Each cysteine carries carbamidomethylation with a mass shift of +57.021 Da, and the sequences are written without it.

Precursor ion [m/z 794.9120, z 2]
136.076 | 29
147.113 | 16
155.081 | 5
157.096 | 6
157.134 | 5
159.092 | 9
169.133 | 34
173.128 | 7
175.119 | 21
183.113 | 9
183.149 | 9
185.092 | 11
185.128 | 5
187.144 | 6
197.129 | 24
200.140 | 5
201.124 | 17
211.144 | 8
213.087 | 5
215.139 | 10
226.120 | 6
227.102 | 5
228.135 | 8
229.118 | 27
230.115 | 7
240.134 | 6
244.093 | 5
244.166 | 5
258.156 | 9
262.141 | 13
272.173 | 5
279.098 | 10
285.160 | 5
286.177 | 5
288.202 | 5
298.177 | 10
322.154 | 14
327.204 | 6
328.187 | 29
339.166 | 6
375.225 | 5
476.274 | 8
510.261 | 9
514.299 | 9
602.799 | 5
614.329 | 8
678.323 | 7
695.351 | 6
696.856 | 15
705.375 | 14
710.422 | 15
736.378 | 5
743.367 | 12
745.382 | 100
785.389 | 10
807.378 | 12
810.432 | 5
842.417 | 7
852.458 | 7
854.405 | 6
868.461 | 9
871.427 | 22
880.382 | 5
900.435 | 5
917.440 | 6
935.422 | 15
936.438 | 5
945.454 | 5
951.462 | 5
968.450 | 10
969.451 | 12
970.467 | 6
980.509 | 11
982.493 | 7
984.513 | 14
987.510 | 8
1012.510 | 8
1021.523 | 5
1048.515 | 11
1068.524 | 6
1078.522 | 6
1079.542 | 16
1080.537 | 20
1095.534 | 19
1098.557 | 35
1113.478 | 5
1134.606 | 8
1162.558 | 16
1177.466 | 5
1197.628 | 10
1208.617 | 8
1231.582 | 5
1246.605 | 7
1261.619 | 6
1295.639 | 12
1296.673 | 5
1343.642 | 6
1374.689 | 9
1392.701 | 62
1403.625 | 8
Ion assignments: y1 at 175.119, y2 at 322.154, y5 at 678.323, y7 at 935.422, y8 at 1048.515, y9 at 1162.558, y10 at 1261.619, b2 at 229.118, b3 at 328.187, y2-CH4SO at 258.156, y5-CH4SO at 614.329, y6-CH4SO at 743.367, y7-CH4SO at 871.427, y8-CH4SO at 984.513, y9-CH4SO at 1098.557, y10-CH4SO at 1197.628, b9-H2O at 1021.523, b10-H2O at 1134.606, a2 at 201.124
Top hit: LDVVNLQEQLDM[+15.9949]R
Match confidence: highly likely, 90%
Modifications: oxidation on M12; Formula: C66H113N19O24S; Calculated mass: 1587.7927 Da; Precursor error: +10.6 ppm; Explained intensity: 25%; Cleavages seen: 8 of 12; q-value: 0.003; Observed mass: 1587.809 Da; Order not shown by the fragments: L1-D2, Q7-E8, Q9-D11

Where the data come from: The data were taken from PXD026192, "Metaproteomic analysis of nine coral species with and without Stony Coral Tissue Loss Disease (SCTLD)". Experimental condition: organism: Pseudodiploria clivosa; material: coral nubbin (tissue with skeleton). Proteins were digested with trypsin. Instrument for these spectra: Orbitrap Fusion Lumos.